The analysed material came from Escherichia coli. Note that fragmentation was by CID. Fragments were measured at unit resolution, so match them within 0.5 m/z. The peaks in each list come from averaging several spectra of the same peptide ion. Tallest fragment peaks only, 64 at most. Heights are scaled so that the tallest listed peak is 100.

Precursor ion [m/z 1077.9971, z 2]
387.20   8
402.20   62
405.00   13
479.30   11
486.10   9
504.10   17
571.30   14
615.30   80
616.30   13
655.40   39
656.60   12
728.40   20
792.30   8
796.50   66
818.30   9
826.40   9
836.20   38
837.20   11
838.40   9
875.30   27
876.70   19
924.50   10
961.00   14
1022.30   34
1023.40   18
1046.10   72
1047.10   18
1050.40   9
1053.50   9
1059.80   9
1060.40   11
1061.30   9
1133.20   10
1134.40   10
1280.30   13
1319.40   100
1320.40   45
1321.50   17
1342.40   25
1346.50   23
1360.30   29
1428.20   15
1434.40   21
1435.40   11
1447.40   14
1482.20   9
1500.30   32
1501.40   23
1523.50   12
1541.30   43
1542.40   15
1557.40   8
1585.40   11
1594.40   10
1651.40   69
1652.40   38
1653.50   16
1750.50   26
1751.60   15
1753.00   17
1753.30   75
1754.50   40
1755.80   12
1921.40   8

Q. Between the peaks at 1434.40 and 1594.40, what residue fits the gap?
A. The gap is 160.00, which matches cysteine (C) with carbamidomethylation, residue mass 160.03.

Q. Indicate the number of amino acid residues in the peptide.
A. Residues: 21.

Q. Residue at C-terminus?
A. It is lysine (K).

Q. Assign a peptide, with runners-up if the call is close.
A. {"SM[Oxidation]AVVGC[Carbamidomethyl]DPSIM[Oxidation]GYGPVPASK": 0.99}

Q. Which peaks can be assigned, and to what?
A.
402.20,y(4)
405.00,b(4)
486.10,b(5)-H2O
504.10,b(5)
655.40,y(7)
656.60,y(7) isotope
818.30,y(8)
826.40,y(16)++
836.20,b(8)
837.20,b(8) isotope
875.30,y(9)
961.00,y(19)++
1022.30,y(10)
1023.40,y(10) isotope
1133.20,b(11)
1280.30,b(12)
1319.40,y(13)
1320.40,y(13) isotope
1434.40,y(14)
1435.40,y(14) isotope
1500.30,b(14)
1501.40,b(14) isotope
1557.40,b(15)
1594.40,y(15)
1651.40,y(16)
1652.40,y(16) isotope
1750.50,y(17)
1751.60,y(17) isotope
1753.30,b(17)
1754.50,b(17) isotope
1921.40,b(19)

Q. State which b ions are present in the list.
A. b4, b5, b8, b11, b12, b14, b15, b17 and b19.

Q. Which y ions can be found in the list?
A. y4, y7, y8, y9, y10, y13, y14, y15, y16, y17 and y19.